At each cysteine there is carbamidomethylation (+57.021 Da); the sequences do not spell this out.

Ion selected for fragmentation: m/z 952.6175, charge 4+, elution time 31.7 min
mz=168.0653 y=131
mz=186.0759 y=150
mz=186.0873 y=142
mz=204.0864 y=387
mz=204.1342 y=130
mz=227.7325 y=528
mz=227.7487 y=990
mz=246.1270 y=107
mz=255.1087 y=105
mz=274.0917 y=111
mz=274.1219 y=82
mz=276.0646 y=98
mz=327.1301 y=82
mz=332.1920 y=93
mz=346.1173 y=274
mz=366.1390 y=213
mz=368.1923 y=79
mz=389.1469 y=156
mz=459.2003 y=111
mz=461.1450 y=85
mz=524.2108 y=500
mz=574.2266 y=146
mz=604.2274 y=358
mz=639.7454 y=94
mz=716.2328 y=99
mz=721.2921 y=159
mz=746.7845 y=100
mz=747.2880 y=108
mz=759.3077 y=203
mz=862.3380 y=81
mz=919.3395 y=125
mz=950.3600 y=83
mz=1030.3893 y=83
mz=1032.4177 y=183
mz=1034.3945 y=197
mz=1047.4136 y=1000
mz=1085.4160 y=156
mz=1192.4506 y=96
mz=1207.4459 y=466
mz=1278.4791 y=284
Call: GQCLDGQCICDQGFTGEDCSQLACPNDCNDQGK (99%)
Calculated monoisotopic mass: 3806.4430 Da | Precursor error: -0.5 ppm | Intensity explained: 63% | Neutral mass: 3806.441 Da
Peak assignments:
  186.0873 b2
  204.1342 y2
  246.1270 int CL-CO
  274.1219 int CL
  276.0646 int CD
  327.1301 int PND
  332.1920 y3
  346.1173 b3
  389.1469 int CLD
  459.2003 b4
  461.1450 int DGQC
  524.2108 y9^2
  574.2266 b5
  604.2274 y10^2
  639.7454 y11^2
  716.2328 int PNDCND
  721.2921 y6
  759.3077 b7
  919.3395 b8
  950.3600 y8
  1030.3893 y9-NH3
  1032.4177 b9
  1034.3945 y18^2
  1047.4136 y9
  1192.4506 b10
  1207.4459 y10
  1278.4791 y11

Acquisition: Digestion: trypsin. Peptides were fragmented with HCD.